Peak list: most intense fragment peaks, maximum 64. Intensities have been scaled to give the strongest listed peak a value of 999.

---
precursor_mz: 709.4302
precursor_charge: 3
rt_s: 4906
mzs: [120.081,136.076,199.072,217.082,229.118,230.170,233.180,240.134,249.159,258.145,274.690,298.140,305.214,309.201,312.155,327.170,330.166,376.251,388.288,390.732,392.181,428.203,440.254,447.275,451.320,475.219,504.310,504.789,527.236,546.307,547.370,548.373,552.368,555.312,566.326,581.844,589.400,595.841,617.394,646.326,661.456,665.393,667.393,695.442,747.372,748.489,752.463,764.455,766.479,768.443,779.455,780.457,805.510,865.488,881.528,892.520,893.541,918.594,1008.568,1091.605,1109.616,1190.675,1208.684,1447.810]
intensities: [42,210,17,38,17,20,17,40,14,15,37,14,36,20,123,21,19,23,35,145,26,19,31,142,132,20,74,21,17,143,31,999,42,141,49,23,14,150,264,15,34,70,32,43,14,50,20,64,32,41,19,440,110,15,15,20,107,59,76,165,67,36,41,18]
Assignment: [TMTpro]-AQLYIDTVIGSLPK[TMTpro], probability 99%
Formula: C86[13C]14H166N18[15N]4O27; Calculated monoisotopic mass: 2125.2644 Da; Error: +2.1 ppm; Share of listed intensity explained: 68%; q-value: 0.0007; From protein: Protein DENND6B (Dennd6b, Q9D9V7); Organism: Mus musculus; Order taken from the database: none
Peaks accounted for: 136.076: imm Y, 199.072: int. DT-H2O, 217.082: int. DT, 229.118: int. ID, 240.134: int. IGS-H2O, 258.145: int. IGS, 274.690: y2++, 305.214: tag ion, 312.155: int. IDT-H2O, 330.166: int. IDT, 376.251: b1, 392.181: int. YID, 451.320: y1, 504.310: b2, 548.373: y2, 589.400: a3, 617.394: b3, 661.456: y3, 748.489: y4, 752.463: a4, 780.457: b4, 805.510: y5, 893.541: b5, 918.594: y6, 1008.568: b6, 1091.605: b7-H2O, 1109.616: b7, 1190.675: b8-H2O, 1208.684: b8, 1447.810: b11-H2O

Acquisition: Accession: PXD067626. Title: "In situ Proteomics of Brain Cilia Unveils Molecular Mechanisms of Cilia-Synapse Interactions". Organism of origin: Mus musculus. Conditions of this sample: extract: streptavidin-enriched biotinylated proteins; fraction: fraction 10. The protease here was trypsin. The method of fragmentation was HCD.